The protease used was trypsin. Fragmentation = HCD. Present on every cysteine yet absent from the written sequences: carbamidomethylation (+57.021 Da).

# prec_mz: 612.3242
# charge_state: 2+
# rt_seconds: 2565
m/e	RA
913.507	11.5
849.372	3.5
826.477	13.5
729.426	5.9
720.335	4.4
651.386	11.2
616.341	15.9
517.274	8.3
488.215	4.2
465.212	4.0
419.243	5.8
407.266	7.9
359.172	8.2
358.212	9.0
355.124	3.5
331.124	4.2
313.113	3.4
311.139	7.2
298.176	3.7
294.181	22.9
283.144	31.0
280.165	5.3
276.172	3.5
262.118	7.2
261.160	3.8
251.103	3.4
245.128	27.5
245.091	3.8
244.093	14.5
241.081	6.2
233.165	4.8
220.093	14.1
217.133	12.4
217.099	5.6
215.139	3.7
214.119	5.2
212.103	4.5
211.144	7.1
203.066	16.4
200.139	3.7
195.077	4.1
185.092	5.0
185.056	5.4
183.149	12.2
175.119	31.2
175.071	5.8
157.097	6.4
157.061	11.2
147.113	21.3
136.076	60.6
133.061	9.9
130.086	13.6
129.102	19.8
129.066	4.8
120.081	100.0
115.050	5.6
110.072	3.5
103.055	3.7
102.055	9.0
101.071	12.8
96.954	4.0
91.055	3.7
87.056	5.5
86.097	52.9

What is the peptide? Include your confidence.
* FYSPIVNIDR - 0.99

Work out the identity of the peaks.
m/z 86.097: imm(L/I)
m/z 87.056: imm(N)
m/z 120.081: imm(F)
m/z 136.076: imm(Y)
m/z 157.097: internal SP-CO
m/z 175.119: y1
m/z 183.149: internal PI-CO
m/z 185.092: internal SP
m/z 211.144: internal PI
m/z 214.119: internal VN
m/z 251.103: internal YS
m/z 280.165: internal SPI-H2O
m/z 283.144: a2
m/z 298.176: internal SPI
m/z 311.139: b2
m/z 517.274: y4
m/z 616.341: y5
m/z 729.426: y6
m/z 826.477: y7
m/z 913.507: y8

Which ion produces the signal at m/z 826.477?
Ion y7 is the peak at m/z 826.477: the last 7 residues (PIVNIDR), charge 1+.

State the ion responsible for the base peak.
The peak at m/z 120.081 is assigned to imm(F), which represents the immonium ion of phenylalanine.

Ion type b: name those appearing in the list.
b2.